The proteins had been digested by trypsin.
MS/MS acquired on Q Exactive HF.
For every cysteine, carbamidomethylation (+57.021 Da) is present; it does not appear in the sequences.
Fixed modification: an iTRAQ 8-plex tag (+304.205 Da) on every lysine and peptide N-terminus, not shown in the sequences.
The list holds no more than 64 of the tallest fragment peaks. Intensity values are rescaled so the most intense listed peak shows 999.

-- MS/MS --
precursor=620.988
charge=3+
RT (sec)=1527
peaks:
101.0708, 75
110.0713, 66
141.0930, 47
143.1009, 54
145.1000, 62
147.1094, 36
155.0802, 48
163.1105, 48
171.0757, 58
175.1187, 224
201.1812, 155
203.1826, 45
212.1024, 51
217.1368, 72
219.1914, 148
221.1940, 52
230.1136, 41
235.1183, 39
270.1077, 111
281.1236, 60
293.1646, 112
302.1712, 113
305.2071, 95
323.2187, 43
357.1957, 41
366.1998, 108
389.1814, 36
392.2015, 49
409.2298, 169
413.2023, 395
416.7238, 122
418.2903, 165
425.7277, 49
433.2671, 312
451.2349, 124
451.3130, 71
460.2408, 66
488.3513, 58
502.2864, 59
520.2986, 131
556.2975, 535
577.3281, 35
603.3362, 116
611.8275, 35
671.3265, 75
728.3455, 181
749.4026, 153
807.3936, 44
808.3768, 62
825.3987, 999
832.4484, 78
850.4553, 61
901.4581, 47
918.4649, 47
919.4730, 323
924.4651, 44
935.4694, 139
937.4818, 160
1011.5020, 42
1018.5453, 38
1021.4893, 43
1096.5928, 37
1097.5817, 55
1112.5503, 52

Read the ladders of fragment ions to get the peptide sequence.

The neutral mass of the precursor (m/z 620.988, 3+) is 1859.942 Da.

y series from the C-terminal end, starting value H2O + H+ (19.018):
y1 175.1187: +156.1009 = R
y3 409.2298: +234.1111 = possibly A + Y, or F + S, or H + P
y4 556.2975: +147.0677 = F
y5 671.3265: +115.0290 = D
y6 728.3455: +57.0190 = G
y7 825.3987: +97.0532 = P
y8 924.4651: +99.0664 = V
y9 1011.5020: +87.0369 = S
y10 1112.5503: +101.0483 = T
The whole peptide (MH+) lies 748.40 above the last y ion, matching a gap, left open

Series: b; read from: N-terminus; start: a proton (1.007):
b1 433.2671: +432.2598 = Q with the terminal +304.21
b2 520.2986: +87.0315 = S
b4 749.4026: +229.1040 = possibly Q + T
b5 850.4553: +101.0527 = T
b6 937.4818: +87.0265 = S

Sequence with mass gaps: QS{229.1040}TSVPGDF{234.1111}R.

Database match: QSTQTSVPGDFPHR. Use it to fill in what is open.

229.1040 = TQ (calculated 229.106)
234.1111 = PH (calculated 234.112)
Total: 1859.943 Da calculated, 1859.942 Da from the precursor.

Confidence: firm
Ion assignments:
y7 825.3987
y4 556.2975
y7²⁺ 413.2023
b6-H2O 919.4730
b1 433.2671
y1 175.1187
y6 728.3455
y3 409.2298
b6 937.4818
b4 749.4026
b2 520.2986
b3-H2O 603.3362
internal-PGD 270.1077
b5-H2O 832.4484
Imm-Q 101.0708
y5 671.3265
Imm-H 110.0713
y7-NH3 808.3768
b5 850.4553
b2-H2O 502.2864
y10 1112.5503
internal-TQ-H2O 212.1024
y3-NH3 392.2015
internal-PG 155.0802
y7-H2O 807.3936
y8 924.4651
y9 1011.5020
internal-TQ 230.1136
internal-PH 235.1183
b7-H2O 1018.5453